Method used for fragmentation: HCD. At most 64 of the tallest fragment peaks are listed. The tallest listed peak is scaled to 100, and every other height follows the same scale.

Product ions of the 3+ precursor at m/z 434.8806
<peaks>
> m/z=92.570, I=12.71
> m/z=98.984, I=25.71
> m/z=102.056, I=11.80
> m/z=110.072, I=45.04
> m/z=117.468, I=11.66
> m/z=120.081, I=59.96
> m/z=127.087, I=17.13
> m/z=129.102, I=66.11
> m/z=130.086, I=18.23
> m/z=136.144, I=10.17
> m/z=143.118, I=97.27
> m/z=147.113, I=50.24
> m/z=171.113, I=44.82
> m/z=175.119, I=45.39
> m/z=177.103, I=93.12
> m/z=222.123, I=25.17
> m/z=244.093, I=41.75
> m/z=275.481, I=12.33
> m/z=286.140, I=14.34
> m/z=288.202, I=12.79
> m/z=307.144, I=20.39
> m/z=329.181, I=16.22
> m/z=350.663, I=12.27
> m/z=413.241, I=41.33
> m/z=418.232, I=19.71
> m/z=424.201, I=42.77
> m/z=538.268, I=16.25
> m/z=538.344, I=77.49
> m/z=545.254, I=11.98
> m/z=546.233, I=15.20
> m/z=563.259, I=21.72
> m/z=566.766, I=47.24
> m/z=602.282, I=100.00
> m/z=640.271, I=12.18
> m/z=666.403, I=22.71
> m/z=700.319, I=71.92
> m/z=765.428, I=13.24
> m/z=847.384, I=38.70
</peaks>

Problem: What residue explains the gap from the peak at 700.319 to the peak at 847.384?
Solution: Taking the difference yields 147.065, in agreement with phenylalanine (F), residue mass 147.068.

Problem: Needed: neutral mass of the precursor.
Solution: (m/z − 1.00728) × 3 = 1301.620 Da.

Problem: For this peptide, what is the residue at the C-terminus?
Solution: It is lysine (K).

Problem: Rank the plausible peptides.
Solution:
* VAGDIFHQQC(+57.02)K | almost certain, 99%

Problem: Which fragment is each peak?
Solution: 110.07 imm. H | 120.08 imm. F | 129.10 y1-H2O | 130.09 y1-NH3 | 143.12 a2 | 147.11 y1 | 171.11 b2 | 244.09 int(AGD) | 286.14 int(GDI) | 307.14 y2 | 350.66 y5++ | 424.20 y6++ | 546.23 y4-NH3 | 563.26 y4 | 566.77 y9++ | 602.28 y10++ | 700.32 y5 | 847.38 y6

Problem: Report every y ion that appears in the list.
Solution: y1, y2, y4, y5, y6, y9 and y10.

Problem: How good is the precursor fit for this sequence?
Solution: The error is +1.0 ppm, given a calculated m/z of 434.8802.

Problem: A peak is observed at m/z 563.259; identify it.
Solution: It is y4 at m/z 563.259: the last 4 residues (QQCK), charge 1+.

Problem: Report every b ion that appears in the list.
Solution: b2.